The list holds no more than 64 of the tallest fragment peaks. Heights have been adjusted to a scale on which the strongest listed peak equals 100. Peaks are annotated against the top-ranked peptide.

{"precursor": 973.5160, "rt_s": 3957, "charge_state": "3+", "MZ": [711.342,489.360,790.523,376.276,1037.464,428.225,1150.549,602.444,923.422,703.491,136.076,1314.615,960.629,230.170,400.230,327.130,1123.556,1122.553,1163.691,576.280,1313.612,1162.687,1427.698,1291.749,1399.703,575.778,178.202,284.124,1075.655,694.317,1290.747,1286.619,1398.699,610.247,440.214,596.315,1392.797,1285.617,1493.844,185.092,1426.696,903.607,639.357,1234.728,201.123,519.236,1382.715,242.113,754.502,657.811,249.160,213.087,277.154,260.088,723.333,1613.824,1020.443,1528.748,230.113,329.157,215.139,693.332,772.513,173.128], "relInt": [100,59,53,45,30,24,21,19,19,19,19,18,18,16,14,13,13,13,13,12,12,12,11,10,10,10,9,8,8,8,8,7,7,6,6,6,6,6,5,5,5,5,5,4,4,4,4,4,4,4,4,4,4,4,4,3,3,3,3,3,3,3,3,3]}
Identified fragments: 376.276 -> y1 | 489.360 -> y2 | 602.444 -> y3 | 703.491 -> y4 | 790.523 -> y5 | 903.607 -> y6 | 960.629 -> y7 | 1075.655 -> y8 | 1162.687 -> y9 | 1290.747 -> y11 | 329.157 -> b3 | 428.225 -> b4 | 596.315 -> b6 | 711.342 -> b7 | 923.422 -> b9 | 1037.464 -> b10 | 519.236 -> b10(2+) | 1150.549 -> b11 | 575.778 -> b11(2+) | 1313.612 -> b12 | 1426.696 -> b13 | 772.513 -> y5-H2O | 693.332 -> b7-H2O | 694.317 -> b7-NH3 | 1020.443 -> b10-NH3 | 400.230 -> a4 | 1122.553 -> a11 | 1285.617 -> a12 | 1398.699 -> a13 | 173.128 -> internal IS-CO | 185.092 -> internal DP-CO | 201.123 -> internal IS | 213.087 -> internal DP | 215.139 -> internal LT | 230.113 -> internal TGA | 249.160 -> internal IY-CO | 260.088 -> internal SDG | 277.154 -> internal IY | 284.124 -> internal PAD | 327.130 -> internal PDN | 440.214 -> internal PDNI | 610.247 -> internal PADPDN | 136.076 -> Imm-Y | 230.170 -> intact tag | 576.280 -> b11(2+)+i | 1123.556 -> a11+i | 1163.691 -> y9+i | 1286.619 -> a12+i | 1291.749 -> y11+i | 1314.615 -> b12+i | 1399.703 -> a13+i
Possible peptides:
  RDGVPADPDNIYLTTGASDGISTILK[TMT6plex] (0.99)
Chemical formula: C124[13C]4H209N32[15N]O44; Intensity explained: 92%; Bond coverage: 19 of 25; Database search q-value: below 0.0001; From protein: Alanine aminotransferase 2 (Gpt2, Q8BGT5); Location: 170-195; Species: Mus musculus

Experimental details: Derived from Mus musculus. The sample: run type: fraction series; material: liver; genotype: Hlcs floxed; time: 24 h fasted; tmt mix: eGFP-injected control and iCre-injected Hlcs liver knockout; fraction: 15. The digest was prepared with trypsin. The mass spectrometer used was Orbitrap Fusion Lumos, with HCD as the fragmentation method.